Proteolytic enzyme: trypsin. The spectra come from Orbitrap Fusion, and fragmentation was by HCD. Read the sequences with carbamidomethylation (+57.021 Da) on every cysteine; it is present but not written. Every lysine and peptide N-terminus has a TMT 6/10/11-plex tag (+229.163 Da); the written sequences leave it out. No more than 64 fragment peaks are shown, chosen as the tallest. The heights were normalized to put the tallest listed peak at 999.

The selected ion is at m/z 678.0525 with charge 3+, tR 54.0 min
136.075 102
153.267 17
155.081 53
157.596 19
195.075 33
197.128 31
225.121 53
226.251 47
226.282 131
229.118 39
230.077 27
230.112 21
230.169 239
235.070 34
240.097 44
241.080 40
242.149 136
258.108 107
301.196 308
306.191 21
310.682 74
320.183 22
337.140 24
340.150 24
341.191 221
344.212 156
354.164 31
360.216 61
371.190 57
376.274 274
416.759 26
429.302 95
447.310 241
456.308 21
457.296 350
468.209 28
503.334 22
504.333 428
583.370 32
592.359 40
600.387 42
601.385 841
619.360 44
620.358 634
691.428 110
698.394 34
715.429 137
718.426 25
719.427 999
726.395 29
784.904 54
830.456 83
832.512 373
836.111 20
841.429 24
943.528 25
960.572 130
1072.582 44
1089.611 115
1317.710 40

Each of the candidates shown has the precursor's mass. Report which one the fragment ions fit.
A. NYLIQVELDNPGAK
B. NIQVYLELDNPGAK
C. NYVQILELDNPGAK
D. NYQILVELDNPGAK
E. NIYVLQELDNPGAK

(E)
Match counts for b and y ions: 14 for A, 14 for B, 13 for C, 13 for D and 16 for E.

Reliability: 0.99
Peak labels:
ion	m/z
imm Y	136.075
internal PG	155.081
internal LD	229.118
internal DN	230.077
internal QE-CO	230.112
whole tag	230.169
internal QE-H2O	240.097
internal LQ	242.149
internal QE	258.108
y4++	301.196
b1+	344.212
internal LQE	371.190
y1+	376.274
a2+	429.302
y2+	447.310
b2+	457.296
y3+	504.333
a3+	592.359
y4+	601.385
b3+	620.358
a4+	691.428
y5+	715.429
b4+	719.427
y6+	830.456
b5+	832.512
b6+	960.572
y8+	1072.582
b7+	1089.611
b9+	1317.710